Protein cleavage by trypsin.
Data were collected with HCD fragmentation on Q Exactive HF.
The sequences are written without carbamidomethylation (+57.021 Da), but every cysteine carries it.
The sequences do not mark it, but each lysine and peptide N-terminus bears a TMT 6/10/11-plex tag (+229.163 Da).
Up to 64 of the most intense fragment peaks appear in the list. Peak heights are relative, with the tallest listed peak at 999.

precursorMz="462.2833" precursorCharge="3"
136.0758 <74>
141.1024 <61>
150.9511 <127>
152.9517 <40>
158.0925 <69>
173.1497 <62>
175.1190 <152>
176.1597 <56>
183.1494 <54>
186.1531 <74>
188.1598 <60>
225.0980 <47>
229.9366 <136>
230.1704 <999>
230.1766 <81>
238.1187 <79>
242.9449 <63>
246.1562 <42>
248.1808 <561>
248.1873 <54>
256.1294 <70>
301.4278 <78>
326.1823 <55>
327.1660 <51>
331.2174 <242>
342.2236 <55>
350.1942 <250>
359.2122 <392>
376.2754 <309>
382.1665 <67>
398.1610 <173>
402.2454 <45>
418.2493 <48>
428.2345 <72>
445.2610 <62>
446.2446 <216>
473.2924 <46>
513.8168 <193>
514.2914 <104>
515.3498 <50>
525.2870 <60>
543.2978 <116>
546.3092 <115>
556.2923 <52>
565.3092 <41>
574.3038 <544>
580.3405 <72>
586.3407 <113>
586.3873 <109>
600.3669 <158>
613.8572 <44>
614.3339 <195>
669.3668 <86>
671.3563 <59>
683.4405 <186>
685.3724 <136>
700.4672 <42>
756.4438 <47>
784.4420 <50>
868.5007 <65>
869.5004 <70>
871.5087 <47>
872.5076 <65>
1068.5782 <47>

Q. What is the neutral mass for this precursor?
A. The value is 1383.828 Da, the product of (m/z − 1.00728) and 3.

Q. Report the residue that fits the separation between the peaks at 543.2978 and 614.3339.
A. Observed 71.0361, residue mass 71.0371, matched to alanine (A).

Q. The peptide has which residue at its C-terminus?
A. K, that is, lysine.

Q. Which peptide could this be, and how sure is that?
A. EPSAAPARK, probability 95%

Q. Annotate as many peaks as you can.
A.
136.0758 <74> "unassigned"
141.1024 <61> "unassigned"
150.9511 <127> "unassigned"
152.9517 <40> "unassigned"
158.0925 <69> "unassigned"
173.1497 <62> "unassigned"
175.1190 <152> "unassigned"
176.1597 <56> "unassigned"
183.1494 <54> "unassigned"
186.1531 <74> "unassigned"
188.1598 <60> "unassigned"
225.0980 <47> "unassigned"
229.9366 <136> "unassigned"
230.1704 <999> "cleaved tag"
230.1766 <81> "unassigned"
238.1187 <79> "int(PSA-H2O)"
242.9449 <63> "unassigned"
246.1562 <42> "unassigned"
248.1808 <561> "unassigned"
248.1873 <54> "unassigned"
256.1294 <70> "int(PSA)"
301.4278 <78> "unassigned"
326.1823 <55> "unassigned"
327.1660 <51> "int(PSAA)"
331.2174 <242> "a1"
342.2236 <55> "y4-NH3^2+"
350.1942 <250> "unassigned"
359.2122 <392> "b1"
376.2754 <309> "y1"
382.1665 <67> "unassigned"
398.1610 <173> "unassigned"
402.2454 <45> "unassigned"
418.2493 <48> "unassigned"
428.2345 <72> "unassigned"
445.2610 <62> "unassigned"
446.2446 <216> "unassigned"
473.2924 <46> "unassigned"
513.8168 <193> "y8^2+"
514.2914 <104> "unassigned"
515.3498 <50> "y2-NH3"
525.2870 <60> "b3-H2O"
543.2978 <116> "b3"
546.3092 <115> "unassigned"
556.2923 <52> "unassigned"
565.3092 <41> "unassigned"
574.3038 <544> "unassigned"
580.3405 <72> "unassigned"
586.3407 <113> "a4"
586.3873 <109> "y3-NH3"
600.3669 <158> "unassigned"
613.8572 <44> "unassigned"
614.3339 <195> "b4"
669.3668 <86> "unassigned"
671.3563 <59> "unassigned"
683.4405 <186> "y4-NH3"
685.3724 <136> "b5"
700.4672 <42> "y4"
756.4438 <47> "unassigned"
784.4420 <50> "unassigned"
868.5007 <65> "unassigned"
869.5004 <70> "unassigned"
871.5087 <47> "unassigned"
872.5076 <65> "unassigned"
1068.5782 <47> "unassigned"
Probable second peptide in the scan: ESQPLHSK (3+, m/z 461.94): b2 446.2446, b3 574.3038, y3 600.3669, b4 671.3563, b5 784.4420